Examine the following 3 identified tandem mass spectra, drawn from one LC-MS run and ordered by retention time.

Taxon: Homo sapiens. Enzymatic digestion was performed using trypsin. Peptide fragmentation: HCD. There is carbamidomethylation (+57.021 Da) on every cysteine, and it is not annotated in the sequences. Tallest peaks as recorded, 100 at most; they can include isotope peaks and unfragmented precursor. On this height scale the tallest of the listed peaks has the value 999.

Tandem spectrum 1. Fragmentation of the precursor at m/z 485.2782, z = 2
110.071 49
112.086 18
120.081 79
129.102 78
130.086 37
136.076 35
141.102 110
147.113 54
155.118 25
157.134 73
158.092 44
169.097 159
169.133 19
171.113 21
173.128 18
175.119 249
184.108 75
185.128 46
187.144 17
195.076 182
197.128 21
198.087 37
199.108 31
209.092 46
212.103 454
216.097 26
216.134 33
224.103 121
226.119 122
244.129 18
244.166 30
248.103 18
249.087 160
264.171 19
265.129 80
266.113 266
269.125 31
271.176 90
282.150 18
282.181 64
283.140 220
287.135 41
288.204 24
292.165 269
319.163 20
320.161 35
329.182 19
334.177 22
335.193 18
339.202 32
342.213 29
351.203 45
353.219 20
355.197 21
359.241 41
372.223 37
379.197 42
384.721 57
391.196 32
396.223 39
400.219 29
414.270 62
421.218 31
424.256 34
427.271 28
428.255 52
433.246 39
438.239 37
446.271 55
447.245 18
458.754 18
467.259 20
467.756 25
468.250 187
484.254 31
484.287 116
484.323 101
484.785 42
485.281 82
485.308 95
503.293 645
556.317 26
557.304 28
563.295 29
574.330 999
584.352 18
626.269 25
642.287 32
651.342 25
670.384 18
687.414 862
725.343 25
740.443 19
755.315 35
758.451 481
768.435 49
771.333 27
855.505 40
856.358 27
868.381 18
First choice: NPALAGSAIR
Chance of being right: 99%
Chemical formula: C41H72N14O13
Monoisotopic mass: 968.5403 Da
Mass error: +1.6 ppm
Intensity explained: 66%
Protein: Paternally-expressed gene 3 protein (PEG3, Q9GZU2)
Identified fragments: {"175.119": "y_1", "288.204": "y_2", "359.241": "y_3", "446.271": "y_4", "503.293": "y_5", "574.330": "y_6", "687.414": "y_7", "758.451": "y_8", "855.505": "y_9", "428.255": "y_9^2", "212.103": "b_2", "283.140": "b_3", "396.223": "b_4", "467.259": "b_5", "158.092": "y_1-17", "271.176": "y_2-17", "342.213": "y_3-17", "556.317": "y_6-18", "557.304": "y_6-17", "670.384": "y_7-17", "740.443": "y_8-18", "195.076": "b_2-17", "265.129": "b_3-18", "266.113": "b_3-17", "379.197": "b_4-17", "184.108": "a_2", "141.102": "PA-28 internal", "157.134": "AL-28 internal", "169.097": "PA internal", "185.128": "AL internal", "198.087": "AGS-18 internal", "216.097": "AGS internal", "282.181": "PAL internal", "287.135": "AGSA internal", "329.182": "LAGS internal", "353.219": "PALA internal", "112.086": "immonium R-17"}

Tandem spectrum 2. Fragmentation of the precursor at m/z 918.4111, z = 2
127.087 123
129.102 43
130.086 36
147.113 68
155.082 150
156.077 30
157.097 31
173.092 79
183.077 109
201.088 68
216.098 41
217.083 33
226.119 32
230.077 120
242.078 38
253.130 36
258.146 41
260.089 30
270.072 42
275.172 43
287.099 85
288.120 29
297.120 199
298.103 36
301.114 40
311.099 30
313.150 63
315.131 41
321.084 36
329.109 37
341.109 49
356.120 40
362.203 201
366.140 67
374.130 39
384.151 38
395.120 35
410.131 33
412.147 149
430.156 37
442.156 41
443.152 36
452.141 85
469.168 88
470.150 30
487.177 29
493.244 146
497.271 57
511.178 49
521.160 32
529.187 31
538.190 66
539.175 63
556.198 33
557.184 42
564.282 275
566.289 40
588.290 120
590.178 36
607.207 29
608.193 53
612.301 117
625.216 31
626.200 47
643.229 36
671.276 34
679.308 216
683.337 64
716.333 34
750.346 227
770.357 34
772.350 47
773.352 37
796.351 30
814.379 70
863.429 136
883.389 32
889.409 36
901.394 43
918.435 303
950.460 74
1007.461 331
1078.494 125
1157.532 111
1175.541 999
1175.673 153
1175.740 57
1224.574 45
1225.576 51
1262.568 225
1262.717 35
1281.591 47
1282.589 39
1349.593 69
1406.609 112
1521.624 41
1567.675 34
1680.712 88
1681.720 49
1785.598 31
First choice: EANN[+0.9840]GSSPAGSLADAMSQK
Chance of being right: 99%
Chemical formula: C72H118N22O32S
Monoisotopic mass: 1834.8003 Da
Mass error: +4.0 ppm
Intensity explained: 37%
Protein: Signal transducer and activator of transcription 5B (STAT5B, P51692)
Identified fragments: {"147.113": "y_1", "275.172": "y_2", "362.203": "y_3", "493.244": "y_4", "564.282": "y_5", "679.308": "y_6", "750.346": "y_7", "863.429": "y_8", "950.460": "y_9", "588.290": "y_12^2", "201.088": "b_2", "315.131": "b_3", "430.156": "b_4", "487.177": "b_5", "129.102": "y_1-18", "130.086": "y_1-17", "258.146": "y_2-17", "183.077": "b_2-18", "297.120": "b_3-18", "298.103": "b_3-17", "412.147": "b_4-18", "469.168": "b_5-18", "470.150": "b_5-17", "556.198": "b_6-18", "557.184": "b_6-17", "643.229": "b_7-18", "173.092": "a_2", "216.098": "AGS internal", "226.119": "PAG internal", "242.078": "N[+0.9840]GS-18 internal", "260.089": "N[+0.9840]GS internal", "287.099": "NN[+0.9840]G internal", "301.114": "ANN[+0.9840] internal", "313.150": "SPAG internal", "374.130": "NN[+0.9840]GS internal", "497.271": "PAGSLA internal"}

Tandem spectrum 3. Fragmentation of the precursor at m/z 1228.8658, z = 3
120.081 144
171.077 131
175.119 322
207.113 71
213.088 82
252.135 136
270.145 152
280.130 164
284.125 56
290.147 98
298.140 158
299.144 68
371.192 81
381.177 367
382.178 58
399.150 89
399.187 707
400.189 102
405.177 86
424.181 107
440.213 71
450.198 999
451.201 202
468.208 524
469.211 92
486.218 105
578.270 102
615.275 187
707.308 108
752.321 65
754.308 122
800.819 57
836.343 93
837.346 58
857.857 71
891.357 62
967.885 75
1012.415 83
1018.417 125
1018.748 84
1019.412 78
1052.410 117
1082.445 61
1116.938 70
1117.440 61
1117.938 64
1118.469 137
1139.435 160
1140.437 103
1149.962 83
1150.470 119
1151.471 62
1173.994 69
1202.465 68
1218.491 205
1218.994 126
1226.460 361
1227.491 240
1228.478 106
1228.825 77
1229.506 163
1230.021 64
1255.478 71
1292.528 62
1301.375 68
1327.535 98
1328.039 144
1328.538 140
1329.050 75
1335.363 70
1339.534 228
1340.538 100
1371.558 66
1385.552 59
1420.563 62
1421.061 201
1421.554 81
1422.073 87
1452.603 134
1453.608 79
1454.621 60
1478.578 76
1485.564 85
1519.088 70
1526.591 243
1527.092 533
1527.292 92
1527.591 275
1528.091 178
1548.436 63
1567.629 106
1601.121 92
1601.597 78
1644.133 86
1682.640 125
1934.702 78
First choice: [-17.0265]-QSVTSFPDADAFHHQVHDDDLLSSSEEECKDR
Chance of being right: 90%
Chemical formula: C154H226N44O60S
Monoisotopic mass: 3683.5707 Da
Mass error: +1.3 ppm
Intensity explained: 31%
Protein: Emerin (EMD, P50402)
Identified fragments: {"175.119": "y_1", "290.147": "y_2", "578.270": "y_4", "707.308": "y_5", "836.343": "y_6", "298.140": "b_3", "399.187": "b_4", "486.218": "b_5", "280.130": "b_3-18", "381.177": "b_4-18", "468.208": "b_5-18", "615.275": "b_6-18", "171.077": "a_2", "270.145": "a_3", "371.192": "a_4", "284.125": "PDA internal", "399.150": "PDAD internal", "405.177": "ADAF internal", "120.081": "immonium F", "299.144": "b_3 iso1", "382.178": "b_4-18 iso1", "400.189": "b_4 iso1", "469.211": "b_5-18 iso1", "837.346": "y_6 iso1"}